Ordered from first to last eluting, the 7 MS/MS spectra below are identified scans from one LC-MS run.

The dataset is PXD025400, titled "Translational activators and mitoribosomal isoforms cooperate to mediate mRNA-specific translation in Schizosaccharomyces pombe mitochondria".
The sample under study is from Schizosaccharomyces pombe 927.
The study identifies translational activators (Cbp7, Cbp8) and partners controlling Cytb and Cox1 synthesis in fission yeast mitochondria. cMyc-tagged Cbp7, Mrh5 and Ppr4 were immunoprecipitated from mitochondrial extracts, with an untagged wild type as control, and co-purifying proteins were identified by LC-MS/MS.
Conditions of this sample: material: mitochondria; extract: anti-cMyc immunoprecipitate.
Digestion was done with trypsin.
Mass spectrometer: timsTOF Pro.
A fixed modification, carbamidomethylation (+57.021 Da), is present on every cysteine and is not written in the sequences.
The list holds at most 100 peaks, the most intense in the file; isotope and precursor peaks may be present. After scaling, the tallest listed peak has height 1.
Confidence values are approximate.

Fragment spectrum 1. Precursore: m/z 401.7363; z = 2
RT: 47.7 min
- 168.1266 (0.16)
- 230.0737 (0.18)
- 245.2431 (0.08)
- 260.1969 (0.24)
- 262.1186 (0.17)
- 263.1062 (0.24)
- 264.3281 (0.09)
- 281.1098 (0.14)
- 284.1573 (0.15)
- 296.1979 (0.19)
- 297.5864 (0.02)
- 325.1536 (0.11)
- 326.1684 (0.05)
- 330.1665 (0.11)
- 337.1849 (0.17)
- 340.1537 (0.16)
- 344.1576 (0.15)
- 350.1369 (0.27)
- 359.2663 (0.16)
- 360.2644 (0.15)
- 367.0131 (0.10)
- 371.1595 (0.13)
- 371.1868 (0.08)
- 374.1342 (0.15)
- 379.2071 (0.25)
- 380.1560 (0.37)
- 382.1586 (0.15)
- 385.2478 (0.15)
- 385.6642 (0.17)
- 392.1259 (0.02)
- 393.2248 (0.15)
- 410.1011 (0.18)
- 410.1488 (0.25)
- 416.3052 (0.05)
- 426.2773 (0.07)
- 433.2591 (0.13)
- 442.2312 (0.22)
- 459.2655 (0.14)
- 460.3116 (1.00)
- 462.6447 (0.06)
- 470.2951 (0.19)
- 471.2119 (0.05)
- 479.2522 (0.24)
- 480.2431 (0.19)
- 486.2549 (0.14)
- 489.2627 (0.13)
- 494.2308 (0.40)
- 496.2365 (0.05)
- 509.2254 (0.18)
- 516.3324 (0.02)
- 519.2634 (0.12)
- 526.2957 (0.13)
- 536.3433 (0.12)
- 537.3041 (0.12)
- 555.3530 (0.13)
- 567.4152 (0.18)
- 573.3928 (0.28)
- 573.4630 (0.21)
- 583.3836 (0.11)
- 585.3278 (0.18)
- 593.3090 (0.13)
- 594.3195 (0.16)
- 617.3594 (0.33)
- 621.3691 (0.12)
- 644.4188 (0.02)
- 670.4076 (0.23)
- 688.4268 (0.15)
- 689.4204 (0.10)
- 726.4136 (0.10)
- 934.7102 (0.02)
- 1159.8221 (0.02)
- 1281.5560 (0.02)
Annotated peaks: 260.1969 y2+ +LK; 359.2663 y3+ +V; 460.3116 y4+ +T; 573.3928 y5+ +L; 688.4268 y6+ +D; 230.0737 b2+ +ND; 670.4076 y6-H2O+; 325.1536 b3-H2O+; 393.2248 p-NH3++; 330.1665 int. DLT
Best hit: NDLTVLK (99%)
Modified residues: none
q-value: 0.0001
Order taken from the database: L6-K7

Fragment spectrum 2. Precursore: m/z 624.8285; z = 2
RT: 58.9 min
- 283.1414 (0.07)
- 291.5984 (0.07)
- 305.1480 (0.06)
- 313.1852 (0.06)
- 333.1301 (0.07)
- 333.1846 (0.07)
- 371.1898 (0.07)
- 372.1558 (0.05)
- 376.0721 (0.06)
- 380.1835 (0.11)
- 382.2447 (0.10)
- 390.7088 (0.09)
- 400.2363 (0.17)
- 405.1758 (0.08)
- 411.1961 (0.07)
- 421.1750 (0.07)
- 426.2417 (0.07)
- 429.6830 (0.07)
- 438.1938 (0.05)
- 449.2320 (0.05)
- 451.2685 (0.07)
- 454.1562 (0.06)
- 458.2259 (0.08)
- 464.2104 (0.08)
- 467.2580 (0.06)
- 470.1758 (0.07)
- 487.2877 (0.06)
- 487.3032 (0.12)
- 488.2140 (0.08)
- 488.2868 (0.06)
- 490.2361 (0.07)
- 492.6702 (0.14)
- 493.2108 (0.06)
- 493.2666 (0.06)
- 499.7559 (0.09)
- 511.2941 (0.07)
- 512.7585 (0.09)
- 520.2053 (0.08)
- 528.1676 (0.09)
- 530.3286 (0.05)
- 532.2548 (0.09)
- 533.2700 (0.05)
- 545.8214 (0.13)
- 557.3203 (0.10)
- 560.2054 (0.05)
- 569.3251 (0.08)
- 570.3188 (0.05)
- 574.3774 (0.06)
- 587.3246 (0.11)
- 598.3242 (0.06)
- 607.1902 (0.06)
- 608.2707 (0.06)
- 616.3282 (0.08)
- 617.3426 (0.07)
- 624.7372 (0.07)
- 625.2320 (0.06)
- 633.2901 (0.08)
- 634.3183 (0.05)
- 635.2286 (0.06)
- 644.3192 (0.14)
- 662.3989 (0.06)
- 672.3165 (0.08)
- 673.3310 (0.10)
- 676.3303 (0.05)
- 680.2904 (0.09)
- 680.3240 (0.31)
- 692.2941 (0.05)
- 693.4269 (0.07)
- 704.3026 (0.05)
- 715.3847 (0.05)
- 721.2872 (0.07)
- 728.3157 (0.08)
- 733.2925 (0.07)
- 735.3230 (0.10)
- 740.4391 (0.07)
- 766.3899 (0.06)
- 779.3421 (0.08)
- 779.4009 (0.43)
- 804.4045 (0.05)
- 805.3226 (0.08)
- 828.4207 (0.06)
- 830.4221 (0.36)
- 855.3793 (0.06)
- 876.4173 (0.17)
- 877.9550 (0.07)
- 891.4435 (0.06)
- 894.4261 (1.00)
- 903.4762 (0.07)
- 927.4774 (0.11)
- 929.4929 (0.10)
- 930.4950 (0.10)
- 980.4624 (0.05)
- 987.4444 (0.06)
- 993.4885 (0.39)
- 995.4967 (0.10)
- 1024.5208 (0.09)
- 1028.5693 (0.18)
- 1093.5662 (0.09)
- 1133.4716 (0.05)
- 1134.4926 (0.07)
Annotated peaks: 680.3240 y6+; 779.4009 y7+ +V; 894.4261 y8+ +D; 993.4885 y9+ +V; 569.3251 b6+; 487.2877 y5-CH4SO+; 533.2700 y5-H2O+; 616.3282 y6-CH4SO+; 830.4221 y8-CH4SO+; 876.4173 y8-H2O+; 929.4929 y9-CH4SO+; 405.1758 int. SM(+15.99)GL; 930.4950 y9-CH4SO+ iso1
Best hit: GVVVDVESM(+15.99)GLK (90%)
Modified residues: oxidation on M9
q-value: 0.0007
Order taken from the database: G1-V3, E7-K12

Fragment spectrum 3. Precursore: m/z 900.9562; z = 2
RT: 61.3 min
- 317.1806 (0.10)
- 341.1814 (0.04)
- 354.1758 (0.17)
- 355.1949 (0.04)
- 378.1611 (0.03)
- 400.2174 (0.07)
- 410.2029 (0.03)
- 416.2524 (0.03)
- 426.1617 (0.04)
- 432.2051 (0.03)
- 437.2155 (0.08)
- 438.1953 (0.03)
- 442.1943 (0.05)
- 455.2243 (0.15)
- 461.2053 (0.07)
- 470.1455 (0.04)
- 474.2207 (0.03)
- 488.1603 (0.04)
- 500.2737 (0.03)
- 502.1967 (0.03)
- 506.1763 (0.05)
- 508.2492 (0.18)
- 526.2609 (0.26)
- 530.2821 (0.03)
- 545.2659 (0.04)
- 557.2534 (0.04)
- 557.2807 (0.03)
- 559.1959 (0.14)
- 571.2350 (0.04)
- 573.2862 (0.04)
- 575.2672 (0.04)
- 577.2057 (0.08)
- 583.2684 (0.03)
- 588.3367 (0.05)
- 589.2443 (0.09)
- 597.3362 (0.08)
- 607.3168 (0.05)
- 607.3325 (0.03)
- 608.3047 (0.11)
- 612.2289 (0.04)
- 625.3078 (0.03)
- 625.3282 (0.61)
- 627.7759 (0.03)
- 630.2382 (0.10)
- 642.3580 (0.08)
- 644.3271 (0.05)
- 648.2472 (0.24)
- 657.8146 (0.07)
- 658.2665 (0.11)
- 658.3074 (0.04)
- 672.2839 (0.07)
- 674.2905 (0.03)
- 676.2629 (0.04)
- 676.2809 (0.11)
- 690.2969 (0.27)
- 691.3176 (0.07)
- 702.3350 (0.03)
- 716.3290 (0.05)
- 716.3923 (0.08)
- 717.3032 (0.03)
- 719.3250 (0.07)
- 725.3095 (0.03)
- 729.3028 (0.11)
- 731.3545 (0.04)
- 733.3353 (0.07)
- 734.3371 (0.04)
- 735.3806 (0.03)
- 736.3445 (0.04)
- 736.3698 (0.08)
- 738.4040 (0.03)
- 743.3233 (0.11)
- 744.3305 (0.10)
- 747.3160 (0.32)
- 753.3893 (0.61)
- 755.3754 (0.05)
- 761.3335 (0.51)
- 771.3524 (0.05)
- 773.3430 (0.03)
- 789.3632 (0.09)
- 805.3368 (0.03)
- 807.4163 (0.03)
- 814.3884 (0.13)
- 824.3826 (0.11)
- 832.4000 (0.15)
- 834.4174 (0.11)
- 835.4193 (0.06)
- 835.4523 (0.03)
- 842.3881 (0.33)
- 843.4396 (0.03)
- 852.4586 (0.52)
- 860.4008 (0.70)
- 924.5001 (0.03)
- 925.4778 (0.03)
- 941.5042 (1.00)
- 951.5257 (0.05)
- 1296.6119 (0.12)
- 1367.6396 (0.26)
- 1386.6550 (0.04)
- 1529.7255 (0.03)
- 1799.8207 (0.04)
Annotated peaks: 317.1806 y3+ +QVA; 416.2524 y4+ +V; 588.3367 y6+ +TA; 716.3923 y7+ +Q; 941.5042 y9+ +PQ; 1529.7255 y15+; 575.2672 b6+; 690.2969 b7+ +D; 761.3335 b8+ +A; 860.4008 b9+ +V; 557.2534 b6-H2O+; 672.2839 b7-H2O+; 743.3233 b8-H2O+; 842.3881 b9-H2O+; 1296.6119 b13-H2O+; 1367.6396 b14-H2O+; 733.3353 a8+; 832.4000 a9+; 354.1758 int. PQQ; 400.2174 int. QTAV; 455.2243 int. PQQT; 526.2609 int. PQQTA; 625.3282 int. PQQTAV; 734.3371 a8+ iso1; 744.3305 b8-H2O+ iso1
Best hit: IASESSDAVPQQTAVQVA (99%)
Modified residues: none
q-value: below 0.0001
Order taken from the database: I1-S3, E4-S6, P10-Q11, T13-A14, Q16-A18

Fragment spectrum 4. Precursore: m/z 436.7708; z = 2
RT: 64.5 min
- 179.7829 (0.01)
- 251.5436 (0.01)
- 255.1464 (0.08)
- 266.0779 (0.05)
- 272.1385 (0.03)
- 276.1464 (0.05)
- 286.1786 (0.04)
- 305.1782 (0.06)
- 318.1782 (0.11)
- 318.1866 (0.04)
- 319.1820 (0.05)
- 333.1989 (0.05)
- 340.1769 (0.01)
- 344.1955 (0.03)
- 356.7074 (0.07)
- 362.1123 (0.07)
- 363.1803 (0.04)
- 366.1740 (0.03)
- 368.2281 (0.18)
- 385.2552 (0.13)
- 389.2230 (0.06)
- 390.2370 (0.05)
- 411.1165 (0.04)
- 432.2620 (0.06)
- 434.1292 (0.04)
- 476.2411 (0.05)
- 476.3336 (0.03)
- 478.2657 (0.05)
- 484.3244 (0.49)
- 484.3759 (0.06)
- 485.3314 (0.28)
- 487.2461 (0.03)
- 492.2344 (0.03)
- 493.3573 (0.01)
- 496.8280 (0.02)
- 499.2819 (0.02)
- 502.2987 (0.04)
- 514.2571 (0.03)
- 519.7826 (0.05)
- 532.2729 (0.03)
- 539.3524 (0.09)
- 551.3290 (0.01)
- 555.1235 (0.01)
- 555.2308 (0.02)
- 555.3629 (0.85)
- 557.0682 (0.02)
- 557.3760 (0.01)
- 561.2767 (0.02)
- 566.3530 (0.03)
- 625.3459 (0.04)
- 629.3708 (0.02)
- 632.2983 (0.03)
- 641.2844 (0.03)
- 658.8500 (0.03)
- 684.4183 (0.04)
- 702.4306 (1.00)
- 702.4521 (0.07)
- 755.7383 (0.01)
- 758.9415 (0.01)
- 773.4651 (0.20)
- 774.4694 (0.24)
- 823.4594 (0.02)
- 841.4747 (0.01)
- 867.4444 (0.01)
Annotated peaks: 385.2552 y3+ +LPR; 484.3244 y4+ +V; 555.3629 y5+ +A; 702.4306 y6+ +F; 773.4651 y7+ +A; 318.1782 b3+ +VAF; 389.2230 b4+ +A; 255.1464 y2-NH3+; 368.2281 y3-NH3+; 319.1820 b3+ iso1; 485.3314 y4+ iso1
Best hit: VAFAVLPR (99%)
Modified residues: none
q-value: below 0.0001
Order taken from the database: L6-R8

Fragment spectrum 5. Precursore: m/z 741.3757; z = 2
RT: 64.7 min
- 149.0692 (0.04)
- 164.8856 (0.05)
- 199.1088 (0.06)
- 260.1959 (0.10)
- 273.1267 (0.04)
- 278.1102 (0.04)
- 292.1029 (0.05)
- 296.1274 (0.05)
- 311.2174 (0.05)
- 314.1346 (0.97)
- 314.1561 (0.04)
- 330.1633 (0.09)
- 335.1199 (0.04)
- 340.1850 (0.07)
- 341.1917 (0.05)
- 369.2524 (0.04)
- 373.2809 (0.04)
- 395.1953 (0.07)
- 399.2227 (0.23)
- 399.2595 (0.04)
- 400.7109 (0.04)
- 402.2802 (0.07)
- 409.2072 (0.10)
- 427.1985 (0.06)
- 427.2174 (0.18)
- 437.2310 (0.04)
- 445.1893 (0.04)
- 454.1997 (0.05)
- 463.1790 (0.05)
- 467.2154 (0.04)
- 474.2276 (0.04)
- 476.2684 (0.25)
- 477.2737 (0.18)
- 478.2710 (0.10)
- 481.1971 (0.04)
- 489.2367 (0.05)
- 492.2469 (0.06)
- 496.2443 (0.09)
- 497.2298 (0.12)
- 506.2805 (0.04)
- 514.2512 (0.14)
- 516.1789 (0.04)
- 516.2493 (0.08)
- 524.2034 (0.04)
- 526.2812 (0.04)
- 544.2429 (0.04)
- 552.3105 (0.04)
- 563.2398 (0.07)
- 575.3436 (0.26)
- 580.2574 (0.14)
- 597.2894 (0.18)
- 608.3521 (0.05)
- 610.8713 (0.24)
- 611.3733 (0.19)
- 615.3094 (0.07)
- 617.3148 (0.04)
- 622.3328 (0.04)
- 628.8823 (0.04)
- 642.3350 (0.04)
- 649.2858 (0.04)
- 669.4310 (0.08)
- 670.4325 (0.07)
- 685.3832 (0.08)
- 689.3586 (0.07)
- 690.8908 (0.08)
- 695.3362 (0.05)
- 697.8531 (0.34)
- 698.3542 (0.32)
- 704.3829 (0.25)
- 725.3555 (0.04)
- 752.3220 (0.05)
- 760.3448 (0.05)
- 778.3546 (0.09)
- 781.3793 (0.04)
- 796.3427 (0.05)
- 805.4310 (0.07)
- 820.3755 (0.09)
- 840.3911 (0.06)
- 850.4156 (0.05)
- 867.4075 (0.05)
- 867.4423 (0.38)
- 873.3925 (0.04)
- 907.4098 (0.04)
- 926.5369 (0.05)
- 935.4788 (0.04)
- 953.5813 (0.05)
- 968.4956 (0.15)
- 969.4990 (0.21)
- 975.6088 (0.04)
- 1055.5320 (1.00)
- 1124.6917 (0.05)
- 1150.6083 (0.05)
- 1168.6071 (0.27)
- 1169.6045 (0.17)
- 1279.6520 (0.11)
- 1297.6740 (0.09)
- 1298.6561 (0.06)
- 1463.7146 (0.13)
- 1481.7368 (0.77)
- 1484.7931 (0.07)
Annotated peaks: 260.1959 y2+ +LK; 476.2684 y4+ +SE; 575.3436 y5+ +V; 704.3829 y6+ +E; 867.4423 y7+ +Y; 968.4956 y8+ +T; 1055.5320 y9+ +S; 1168.6071 y10+ +L; 1297.6740 y11+ +E; 697.8531 y12++ +P; 314.1346 b3+ +SPE; 427.2174 b4+ +L; 514.2512 b5+ +S; 615.3094 b6+ +T; 778.3546 b7+ +Y; 907.4098 b8+ +E; 850.4156 y7-NH3+; 1150.6083 y10-H2O+; 1279.6520 y11-H2O+; 296.1274 b3-H2O+; 409.2072 b4-H2O+; 496.2443 b5-H2O+; 597.2894 b6-H2O+; 760.3448 b7-H2O+; 399.2227 a4+; 1481.7368 p+; 330.1633 int. ELS; 340.1850 int. PEL; 698.3542 y12++ iso1; 1169.6045 y10+ iso1
Best hit: SPELSTYEVSELK (99%)
Modified residues: none
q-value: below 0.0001
Order taken from the database: S10-E11, L12-K13

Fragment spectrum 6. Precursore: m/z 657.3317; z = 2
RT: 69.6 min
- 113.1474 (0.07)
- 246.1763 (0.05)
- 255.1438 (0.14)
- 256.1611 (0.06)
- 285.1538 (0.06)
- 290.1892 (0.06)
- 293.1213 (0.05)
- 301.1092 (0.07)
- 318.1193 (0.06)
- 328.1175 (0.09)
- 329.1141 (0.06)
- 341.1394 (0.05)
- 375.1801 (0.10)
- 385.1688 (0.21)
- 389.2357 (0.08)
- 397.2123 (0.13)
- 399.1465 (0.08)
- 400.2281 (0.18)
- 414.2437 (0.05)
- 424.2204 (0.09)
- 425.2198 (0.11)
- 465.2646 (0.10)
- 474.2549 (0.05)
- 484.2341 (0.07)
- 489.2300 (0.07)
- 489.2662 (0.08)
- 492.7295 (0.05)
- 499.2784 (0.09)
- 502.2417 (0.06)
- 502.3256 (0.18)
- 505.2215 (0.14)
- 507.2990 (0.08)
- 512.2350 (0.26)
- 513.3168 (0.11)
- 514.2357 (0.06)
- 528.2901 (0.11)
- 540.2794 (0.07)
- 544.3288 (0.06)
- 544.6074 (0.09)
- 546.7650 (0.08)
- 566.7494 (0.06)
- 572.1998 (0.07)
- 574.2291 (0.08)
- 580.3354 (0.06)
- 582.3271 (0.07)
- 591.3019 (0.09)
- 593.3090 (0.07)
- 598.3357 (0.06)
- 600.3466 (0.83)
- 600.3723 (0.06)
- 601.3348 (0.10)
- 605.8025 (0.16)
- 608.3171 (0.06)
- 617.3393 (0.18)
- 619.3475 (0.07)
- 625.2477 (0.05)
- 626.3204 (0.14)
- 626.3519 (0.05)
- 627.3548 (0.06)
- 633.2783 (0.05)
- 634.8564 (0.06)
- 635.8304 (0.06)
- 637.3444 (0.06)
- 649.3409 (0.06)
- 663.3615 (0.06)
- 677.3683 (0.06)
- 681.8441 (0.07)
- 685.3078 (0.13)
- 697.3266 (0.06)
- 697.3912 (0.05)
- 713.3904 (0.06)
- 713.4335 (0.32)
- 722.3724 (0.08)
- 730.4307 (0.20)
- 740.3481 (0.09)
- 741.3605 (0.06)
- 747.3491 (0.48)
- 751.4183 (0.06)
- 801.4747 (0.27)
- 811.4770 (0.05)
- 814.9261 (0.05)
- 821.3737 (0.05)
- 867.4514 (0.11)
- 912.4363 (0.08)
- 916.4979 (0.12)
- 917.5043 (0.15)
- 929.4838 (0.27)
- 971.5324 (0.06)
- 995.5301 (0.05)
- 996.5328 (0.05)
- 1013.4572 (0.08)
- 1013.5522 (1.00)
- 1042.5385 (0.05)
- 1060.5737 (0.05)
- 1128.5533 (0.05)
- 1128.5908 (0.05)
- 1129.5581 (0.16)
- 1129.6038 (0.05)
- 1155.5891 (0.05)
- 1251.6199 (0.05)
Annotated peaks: 389.2357 y3+ +LEK; 502.3256 y4+ +L; 617.3393 y5+ +D; 730.4307 y6+ +I; 801.4747 y7+ +A; 916.4979 y8+ +D; 1013.5522 y9+ +P; 1128.5908 y10+ +D; 301.1092 b3+ +NAD; 697.3266 b7+; 995.5301 y9-H2O+; 996.5328 y9-NH3+; 591.3019 y11-H2O++; 512.2350 int. PDAID; 1129.6038 y10+ iso1
Best hit: NADPDAIDLLEK (99%)
Modified residues: none
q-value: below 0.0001
Order taken from the database: N1-A2, L10-K12

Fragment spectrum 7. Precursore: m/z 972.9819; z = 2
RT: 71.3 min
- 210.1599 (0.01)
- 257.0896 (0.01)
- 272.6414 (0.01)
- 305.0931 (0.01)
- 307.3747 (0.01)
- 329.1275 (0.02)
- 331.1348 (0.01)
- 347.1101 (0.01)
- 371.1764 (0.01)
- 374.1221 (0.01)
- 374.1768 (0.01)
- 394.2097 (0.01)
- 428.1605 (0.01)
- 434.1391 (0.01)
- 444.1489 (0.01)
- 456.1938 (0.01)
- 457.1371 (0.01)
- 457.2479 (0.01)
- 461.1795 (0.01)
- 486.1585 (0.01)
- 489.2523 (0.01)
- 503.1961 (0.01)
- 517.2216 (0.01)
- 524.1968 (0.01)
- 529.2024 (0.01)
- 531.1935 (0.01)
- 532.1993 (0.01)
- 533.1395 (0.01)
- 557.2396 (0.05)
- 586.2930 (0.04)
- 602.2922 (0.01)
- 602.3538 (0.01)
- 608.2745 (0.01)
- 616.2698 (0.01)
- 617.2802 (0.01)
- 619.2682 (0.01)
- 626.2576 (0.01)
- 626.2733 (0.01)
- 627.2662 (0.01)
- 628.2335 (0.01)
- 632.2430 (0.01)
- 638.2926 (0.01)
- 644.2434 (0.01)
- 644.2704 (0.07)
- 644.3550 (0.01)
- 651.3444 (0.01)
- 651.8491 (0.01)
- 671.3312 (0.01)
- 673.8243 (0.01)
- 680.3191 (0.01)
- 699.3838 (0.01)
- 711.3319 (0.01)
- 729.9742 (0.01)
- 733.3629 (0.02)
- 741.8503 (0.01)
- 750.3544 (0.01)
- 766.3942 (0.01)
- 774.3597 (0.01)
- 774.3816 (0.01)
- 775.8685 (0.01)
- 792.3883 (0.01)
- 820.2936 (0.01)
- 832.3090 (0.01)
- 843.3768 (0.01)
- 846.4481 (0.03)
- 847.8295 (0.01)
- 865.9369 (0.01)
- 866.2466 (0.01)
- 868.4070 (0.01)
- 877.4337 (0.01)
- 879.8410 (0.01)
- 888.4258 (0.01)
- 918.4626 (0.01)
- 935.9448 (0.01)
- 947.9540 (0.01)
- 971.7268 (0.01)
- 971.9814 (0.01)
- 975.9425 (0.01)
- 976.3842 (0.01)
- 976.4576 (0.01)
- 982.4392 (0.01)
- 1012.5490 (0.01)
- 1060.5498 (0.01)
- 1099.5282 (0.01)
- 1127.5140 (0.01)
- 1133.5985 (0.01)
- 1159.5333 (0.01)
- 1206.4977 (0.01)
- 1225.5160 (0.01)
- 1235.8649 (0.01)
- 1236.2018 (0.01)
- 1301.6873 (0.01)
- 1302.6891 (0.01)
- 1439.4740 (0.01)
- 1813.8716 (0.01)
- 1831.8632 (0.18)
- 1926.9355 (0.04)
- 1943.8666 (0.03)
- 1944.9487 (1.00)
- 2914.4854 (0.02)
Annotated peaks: 457.2479 y4+; 586.2930 y5+ +E; 733.3629 y6+ +F; 846.4481 y7+ +L; 1301.6873 y12+; 651.3444 y12++; 1831.8632 y17+; 371.1764 b3+ +IPC; 557.2396 b5+ +AD; 644.2704 b6+ +S; 1813.8716 y17-H2O+; 626.2576 b6-H2O+; 982.4392 b10-H2O+; 1944.9487 p+; 329.1275 int. PCA; 651.8491 y12++ iso1; 1302.6891 y12+ iso1
Best hit: IPCADSPTGTVLFEQGPR (90%)
Modified residues: only the fixed ones
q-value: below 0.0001
Order taken from the database: P2-C3, A4-D5, P7-V11, Q15-R18